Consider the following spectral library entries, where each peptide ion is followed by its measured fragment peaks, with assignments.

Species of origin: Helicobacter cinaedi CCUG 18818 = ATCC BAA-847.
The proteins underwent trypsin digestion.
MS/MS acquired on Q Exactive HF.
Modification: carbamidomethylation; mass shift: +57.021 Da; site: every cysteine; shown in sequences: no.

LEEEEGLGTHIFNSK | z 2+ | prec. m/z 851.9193
(102.0555 21) (E immonium) | (110.0716 23) (H immonium) | (129.1025 91) (y1-H2O) | (130.0866 26) (y1-NH3) | (147.1129 51) (y1) | (186.0883 24)
(200.1387 18) | (201.1237 18) | (215.1389 100) (a2) | (234.1453 47) (y2) | (241.0820 45) (int(EE-H2O)) | (243.1341 96) (b2)
(257.1243 69) | (259.0916 40) (int(EE)) | (275.1718 56) | (304.0047 40) | (338.1821 19) | (348.1874 38) (y3)
(370.1264 26) (int(EEE-H2O)) | (372.1784 46) (b3) | (388.1361 29) (int(EEE)) | (406.2099 39) | (411.1814 18) | (429.1923 22)
(446.1506 27) | (493.2444 54) | (495.2556 74) (y4) | (608.3428 38) (y5) | (622.2845 50) | (745.4043 27) (y6)
(834.3427 30) | (903.4711 95) (y8) | (972.5013 19) | (1016.5414 31) (y9) | (1073.5767 81) (y10) | (1095.5258 31)
(1184.5889 25) (y11-H2O) | (1202.6064 29) (y11) | (1204.5775 39) | (1331.6450 23) (y12)
Confidence in the match: 0.99

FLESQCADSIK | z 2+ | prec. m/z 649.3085
(110.0717 7) | (120.0811 85) (F immonium) | (129.1025 10) (y1-H2O) | (130.0864 6) (y1-NH3) | (131.1182 9) | (136.0760 6)
(147.1129 11) (y1) | (185.1649 8) | (186.1237 4) | (213.1598 8) | (215.1387 7) (int(LE-CO)) | (216.0984 4) (int(SQ))
(233.1650 100) (a2) | (240.1341 4) | (243.1335 6) (int(LE)) | (261.1600 31) (b2) | (274.1231 6) | (309.1192 4)
(327.1340 4) | (327.2031 14) | (331.1436 4) | (347.1022 7) (int(CAD)) | (347.2295 14) (y3) | (434.1331 4) (int(CADS))
(459.2355 4) | (462.2563 12) (y4) | (533.2941 13) (y5) | (557.2939 17) | (592.2672 6) | (693.3242 22) (y6)
(804.3582 9) (y7-NH3) | (821.3828 7) (y7) | (867.3991 9) | (871.3992 21) | (908.4147 46) (y8) | (1019.4470 15) (y9-H2O)
(1023.4901 12) | (1037.4573 56) (y9) | (1150.5393 7) (y10) | (1183.5208 8)
Confidence in the match: 0.99